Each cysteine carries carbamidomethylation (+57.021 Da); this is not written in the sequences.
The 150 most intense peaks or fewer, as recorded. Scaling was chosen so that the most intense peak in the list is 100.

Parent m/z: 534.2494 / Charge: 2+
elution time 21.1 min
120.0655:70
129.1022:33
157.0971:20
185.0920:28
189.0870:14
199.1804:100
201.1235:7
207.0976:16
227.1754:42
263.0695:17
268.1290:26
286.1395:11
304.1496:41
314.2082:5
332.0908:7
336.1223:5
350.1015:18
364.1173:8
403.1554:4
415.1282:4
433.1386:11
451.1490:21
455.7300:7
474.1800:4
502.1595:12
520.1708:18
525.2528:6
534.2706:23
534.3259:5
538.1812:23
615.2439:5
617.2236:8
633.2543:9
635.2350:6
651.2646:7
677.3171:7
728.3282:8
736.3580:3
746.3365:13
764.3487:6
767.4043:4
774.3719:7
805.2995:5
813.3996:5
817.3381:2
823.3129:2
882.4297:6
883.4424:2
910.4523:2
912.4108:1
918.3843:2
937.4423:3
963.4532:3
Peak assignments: 120.0655: y1 +T, 207.0976: y2 +S, 304.1496: y3 +P, 227.1754: b2 +IL, 314.2082: b3 +S, 677.3171: b6 +TM[+15.9949]D, 764.3487: b7 +S, 189.0870: y2-H2O, 286.1395: y3-H2O, 635.2350: y6-H2O, 823.3129: y8-H2O, 746.3365: b7-H2O, 199.1804: a2, 736.3580: a7, 157.0971: internal SP-CO, 185.0920: internal SP, 201.1235: internal LS, 263.0695: internal M[+15.9949]D, 332.0908: internal M[+15.9949]DS-H2O, 336.1223: internal STM[+15.9949], 350.1015: internal M[+15.9949]DS, 364.1173: internal TM[+15.9949]D, 451.1490: internal STM[+15.9949]D
Likeliest peptide: ILSTM[+15.9949]DSPST
Conf.: very high, 99%
Elemental formula: C43H74N10O19S; Monoisotopic mass: 1066.4852 Da; Explained intensity: 65%; Bond coverage: 6 of 9; Source protein: Acetyl-CoA carboxylase 1 (ACACA, Q13085); Location: 2337-2346; Organism: Homo sapiens

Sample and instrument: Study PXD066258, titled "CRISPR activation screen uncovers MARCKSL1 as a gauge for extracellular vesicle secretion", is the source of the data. Sample: Homo sapiens. Digestion of the proteins employed trypsin. For these spectra the fragmentation method was HCD.